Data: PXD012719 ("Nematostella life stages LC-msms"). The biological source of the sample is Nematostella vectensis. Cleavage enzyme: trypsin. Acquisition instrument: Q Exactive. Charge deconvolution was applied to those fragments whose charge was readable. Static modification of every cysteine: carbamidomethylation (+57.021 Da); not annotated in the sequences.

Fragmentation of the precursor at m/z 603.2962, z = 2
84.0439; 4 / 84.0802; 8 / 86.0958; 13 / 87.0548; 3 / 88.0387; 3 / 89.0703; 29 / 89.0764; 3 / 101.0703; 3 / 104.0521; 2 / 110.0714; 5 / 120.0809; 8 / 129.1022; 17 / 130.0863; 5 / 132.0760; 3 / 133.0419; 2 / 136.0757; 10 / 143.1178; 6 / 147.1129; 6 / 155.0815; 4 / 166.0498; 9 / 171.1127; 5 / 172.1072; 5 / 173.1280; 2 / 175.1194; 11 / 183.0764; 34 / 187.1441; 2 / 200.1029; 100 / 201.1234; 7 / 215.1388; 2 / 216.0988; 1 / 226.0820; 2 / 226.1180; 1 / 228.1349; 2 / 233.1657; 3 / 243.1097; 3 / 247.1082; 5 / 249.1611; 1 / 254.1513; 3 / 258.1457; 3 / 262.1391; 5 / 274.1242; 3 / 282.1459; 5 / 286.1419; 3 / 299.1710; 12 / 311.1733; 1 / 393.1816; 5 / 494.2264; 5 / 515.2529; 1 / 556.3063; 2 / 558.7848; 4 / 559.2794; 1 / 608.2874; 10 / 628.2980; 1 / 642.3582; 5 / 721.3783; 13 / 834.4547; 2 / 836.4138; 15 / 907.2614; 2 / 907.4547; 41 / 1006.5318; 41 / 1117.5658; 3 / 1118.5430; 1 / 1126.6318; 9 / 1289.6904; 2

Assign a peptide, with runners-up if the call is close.
AQVADINTMDK
Estimated confidence: near certain
Also possible: none

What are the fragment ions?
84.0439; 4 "Imm-Q-NH3" / 84.0802; 8 "Imm-K-NH3" / 86.0958; 13 "Imm-L/I" / 87.0548; 3 "Imm-N" / 88.0387; 3 "Imm-D" / 89.0703; 29 "?" / 89.0764; 3 "?" / 101.0703; 3 "Imm-Q" / 104.0521; 2 "Imm-M" / 110.0714; 5 "?" / 120.0809; 8 "?" / 129.1022; 17 "y1-H2O" / 130.0863; 5 "y1-NH3" / 132.0760; 3 "?" / 133.0419; 2 "?" / 136.0757; 10 "?" / 143.1178; 6 "?" / 147.1129; 6 "y1" / 155.0815; 4 "?" / 166.0498; 9 "?" / 171.1127; 5 "?" / 172.1072; 5 "a2" / 173.1280; 2 "?" / 175.1194; 11 "?" / 183.0764; 34 "b2-NH3" / 187.1441; 2 "?" / 200.1029; 100 "b2" / 201.1234; 7 "?" / 215.1388; 2 "?" / 216.0988; 1 "?" / 226.0820; 2 "?" / 226.1180; 1 "?" / 228.1349; 2 "?" / 233.1657; 3 "?" / 243.1097; 3 "?" / 247.1082; 5 "?" / 249.1611; 1 "?" / 254.1513; 3 "?" / 258.1457; 3 "?" / 262.1391; 5 "y2" / 274.1242; 3 "?" / 282.1459; 5 "b3-NH3" / 286.1419; 3 "internal VAD" / 299.1710; 12 "b3" / 311.1733; 1 "?" / 393.1816; 5 "y3" / 494.2264; 5 "y4" / 515.2529; 1 "?" / 556.3063; 2 "?" / 558.7848; 4 "?" / 559.2794; 1 "?" / 608.2874; 10 "?" / 628.2980; 1 "?" / 642.3582; 5 "?" / 721.3783; 13 "?" / 834.4547; 2 "?" / 836.4138; 15 "?" / 907.2614; 2 "?" / 907.4547; 41 "?" / 1006.5318; 41 "?" / 1117.5658; 3 "?" / 1118.5430; 1 "?" / 1126.6318; 9 "?" / 1289.6904; 2 "?"

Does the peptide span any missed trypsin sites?
No missed cleavages.